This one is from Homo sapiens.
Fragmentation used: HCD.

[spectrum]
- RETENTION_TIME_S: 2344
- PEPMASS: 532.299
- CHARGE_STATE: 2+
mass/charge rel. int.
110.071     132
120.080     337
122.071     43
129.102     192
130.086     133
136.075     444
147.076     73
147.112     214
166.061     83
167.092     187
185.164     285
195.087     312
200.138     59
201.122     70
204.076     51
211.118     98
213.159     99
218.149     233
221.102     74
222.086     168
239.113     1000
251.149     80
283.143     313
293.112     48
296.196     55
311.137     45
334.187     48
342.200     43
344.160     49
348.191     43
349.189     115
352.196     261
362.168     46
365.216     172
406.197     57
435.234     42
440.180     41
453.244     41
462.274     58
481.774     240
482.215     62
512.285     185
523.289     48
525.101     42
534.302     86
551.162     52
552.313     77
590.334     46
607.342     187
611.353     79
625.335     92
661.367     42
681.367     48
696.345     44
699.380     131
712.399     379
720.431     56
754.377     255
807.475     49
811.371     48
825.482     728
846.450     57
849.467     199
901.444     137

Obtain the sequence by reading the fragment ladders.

The 2+ precursor at m/z 532.299 corresponds to a neutral mass of 1062.583 Da.

Start at 19.018 (water plus a proton) and follow the y series from the C-terminus:
y1 147.112: +128.094 = K
y2 218.149: +71.037 = A
y3 365.216: +147.067 = F
y4 512.285: +147.069 = F
y5 611.353: +99.068 = V
y6 712.399: +101.046 = T
y7 825.482: +113.083 = L/I
MH+ exceeds the last y ion by 238.11, corresponding to a gap, perhaps H + T

b series, read from the N-terminus, starting from a proton (1.007):
b2 239.113: +238.106 = a gap, perhaps H + T
b3 352.196: +113.083 = L/I
b4 453.244: +101.048 = T
b5 552.313: +99.069 = V
b6 699.380: +147.067 = F
b7 846.450: +147.070 = F
(MH+ - H2O) less the final b ion: 199.13 = a gap, perhaps A + K

From these steps alone: [238.106 Da]LTVFFAK. Any L could be I.

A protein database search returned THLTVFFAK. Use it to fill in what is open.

238.106 Da is TH, whose residues add up to 238.107.
Total: 1062.586 Da calculated, 1062.583 Da from the precursor.

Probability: 99%
Ion assignments: {"110.071": "imm. H", "120.080": "imm. F", "129.102": "y1-H2O+", "130.086": "y1-NH3+", "147.112": "y1+", "200.138": "y2-H2O+", "201.122": "y2-NH3+", "211.118": "a2+", "218.149": "y2+", "221.102": "b2-H2O+", "239.113": "b2+", "251.149": "int HL", "334.187": "b3-H2O+", "348.191": "y3-NH3+", "352.196": "b3+", "365.216": "y3+", "435.234": "b4-H2O+", "453.244": "b4+", "481.774": "y8++", "512.285": "y4+", "523.289": "precursor-H2O++", "534.302": "b5-H2O+", "552.313": "b5+", "611.353": "y5+", "681.367": "b6-H2O+", "699.380": "b6+", "712.399": "y6+", "807.475": "y7-H2O+", "825.482": "y7+", "846.450": "b7+"}